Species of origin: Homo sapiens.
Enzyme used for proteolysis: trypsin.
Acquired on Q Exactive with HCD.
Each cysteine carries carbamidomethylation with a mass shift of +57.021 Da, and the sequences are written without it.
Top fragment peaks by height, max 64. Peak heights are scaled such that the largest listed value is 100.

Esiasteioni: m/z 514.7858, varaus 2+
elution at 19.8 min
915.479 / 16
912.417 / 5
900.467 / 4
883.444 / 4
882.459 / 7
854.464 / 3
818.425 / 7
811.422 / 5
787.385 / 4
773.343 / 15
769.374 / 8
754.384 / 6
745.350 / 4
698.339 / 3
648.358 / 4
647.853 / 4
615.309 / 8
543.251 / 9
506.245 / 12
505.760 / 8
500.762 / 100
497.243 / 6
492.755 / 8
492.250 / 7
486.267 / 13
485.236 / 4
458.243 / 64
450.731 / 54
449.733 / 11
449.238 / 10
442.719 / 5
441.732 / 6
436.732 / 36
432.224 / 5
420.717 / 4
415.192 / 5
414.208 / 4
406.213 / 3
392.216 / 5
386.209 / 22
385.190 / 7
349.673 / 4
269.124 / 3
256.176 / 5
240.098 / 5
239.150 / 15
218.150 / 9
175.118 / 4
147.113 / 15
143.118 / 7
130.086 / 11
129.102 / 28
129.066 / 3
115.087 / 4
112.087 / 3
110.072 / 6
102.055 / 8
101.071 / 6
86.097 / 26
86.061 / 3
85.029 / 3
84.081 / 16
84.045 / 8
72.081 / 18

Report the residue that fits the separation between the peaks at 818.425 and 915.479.
Difference 97.054, in line with proline (P) (residue mass 97.053).

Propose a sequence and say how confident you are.
#1 IPGRHSYAK (confidence 98%)

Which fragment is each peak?
y1 147.113, y2 218.150, y7 818.425, y8 915.479, y8^2 458.243, b6 648.358, b7 811.422, b7^2 406.213, b8 882.459, b8^2 441.732, y1-H2O 129.102, y1-NH3 130.086, y8-H2O^2 449.238, y8-NH3^2 449.733, a8 854.464, PGRHSY internal 698.339, imm(K-NH3) 84.081, imm(L/I) 86.097, imm(H) 110.072, imm(R-NH3) 112.087

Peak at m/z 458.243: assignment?
m/z 458.243 is y8^2: the last 8 residues (PGRHSYAK), charge 2+.